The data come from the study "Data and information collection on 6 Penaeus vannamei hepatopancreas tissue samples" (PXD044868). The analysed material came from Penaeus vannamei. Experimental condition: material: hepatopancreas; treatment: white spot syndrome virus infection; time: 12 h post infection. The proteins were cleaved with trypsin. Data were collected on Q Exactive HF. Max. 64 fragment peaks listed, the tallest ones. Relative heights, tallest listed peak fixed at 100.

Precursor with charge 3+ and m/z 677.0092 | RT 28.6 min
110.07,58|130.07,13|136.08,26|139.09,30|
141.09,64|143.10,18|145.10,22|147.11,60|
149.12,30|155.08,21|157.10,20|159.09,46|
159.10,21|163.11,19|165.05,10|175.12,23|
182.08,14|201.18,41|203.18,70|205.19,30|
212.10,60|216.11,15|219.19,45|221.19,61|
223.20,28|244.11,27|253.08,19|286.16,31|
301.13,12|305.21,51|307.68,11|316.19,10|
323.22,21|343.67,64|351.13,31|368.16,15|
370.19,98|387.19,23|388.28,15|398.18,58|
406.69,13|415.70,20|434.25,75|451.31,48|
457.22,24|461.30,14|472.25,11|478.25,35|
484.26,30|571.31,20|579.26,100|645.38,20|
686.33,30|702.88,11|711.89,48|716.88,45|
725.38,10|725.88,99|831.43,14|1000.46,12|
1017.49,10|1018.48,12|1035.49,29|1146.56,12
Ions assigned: y1 = 182.08, y2 = 368.16, y5 = 579.26, b1 = 434.25, b2 = 571.31, b2++ = 286.16, b3 = 686.33, b3++ = 343.67, b4++ = 387.19, b5++ = 415.70, b7 = 1018.48, b8++ = 725.88, b11++ = 831.43, b5-H2O++ = 406.69, b6-H2O++ = 457.22, b7-H2O = 1000.46, b8-H2O++ = 716.88, int. PGG = 212.10, int. GGW = 301.13, immonium H = 110.07, immonium Y = 136.08, immonium W = 159.09
Rank 1: (+304.21)-EHDSGTSK(+304.21)PGGWY (99%)
Modifications: an iTRAQ 8-plex tag on the N-terminus and an iTRAQ 8-plex tag on K8; Chemical formula: C76[13C]14H133N23[15N]2O28; Calculated monoisotopic mass: 2028.0162 Da; Precursor error: -5.1 ppm; Matched intensity: 39%; Protein's organism: Penaeus vannamei; Measured neutral mass: 2028.006 Da